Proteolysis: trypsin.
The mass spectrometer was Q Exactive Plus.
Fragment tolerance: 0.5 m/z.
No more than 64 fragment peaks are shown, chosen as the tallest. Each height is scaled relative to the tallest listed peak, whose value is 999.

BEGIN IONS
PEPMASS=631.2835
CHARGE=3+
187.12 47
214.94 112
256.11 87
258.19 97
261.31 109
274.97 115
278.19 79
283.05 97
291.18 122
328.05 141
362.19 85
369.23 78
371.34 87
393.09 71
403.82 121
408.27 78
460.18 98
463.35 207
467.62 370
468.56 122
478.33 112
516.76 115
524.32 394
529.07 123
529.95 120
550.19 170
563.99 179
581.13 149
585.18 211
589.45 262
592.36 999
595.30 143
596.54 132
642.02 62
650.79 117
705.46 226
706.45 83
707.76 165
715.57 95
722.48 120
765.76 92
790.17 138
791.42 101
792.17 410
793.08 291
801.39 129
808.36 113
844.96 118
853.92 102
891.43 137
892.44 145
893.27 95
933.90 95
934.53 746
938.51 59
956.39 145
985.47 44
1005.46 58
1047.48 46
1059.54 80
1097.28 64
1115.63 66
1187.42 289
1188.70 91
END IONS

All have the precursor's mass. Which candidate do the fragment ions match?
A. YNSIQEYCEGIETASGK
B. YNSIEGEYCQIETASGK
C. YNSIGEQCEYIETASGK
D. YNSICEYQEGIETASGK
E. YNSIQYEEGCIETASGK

B, YNSIEGEYCQIETASGK. The b and y ions that match come to 11 for A, 15 for B, 11 for C, 12 for D and 10 for E.

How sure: near certain
Matched peaks: {"y(2)-NH3": 187.12, "b(2)": 278.19, "y(3)": 291.18, "y(4)": 362.19, "y(8)-H2O²⁺": 408.27, "y(5)": 463.35, "b(4)": 478.33, "y(10)²⁺": 550.19, "y(6)": 592.36, "b(11)-H2O²⁺": 642.02, "b(11)²⁺": 650.79, "y(7)": 705.46, "y(7) 13C": 706.45, "y(13)²⁺": 707.76, "b(12)²⁺": 715.57, "b(13)²⁺": 765.76, "b(14)-H2O²⁺": 792.17, "b(14)²⁺": 801.39, "y(15)²⁺": 808.36, "b(15)²⁺": 844.96, "b(8)-H2O": 938.51, "b(8)": 956.39, "b(9)": 1059.54, "b(10)": 1187.42}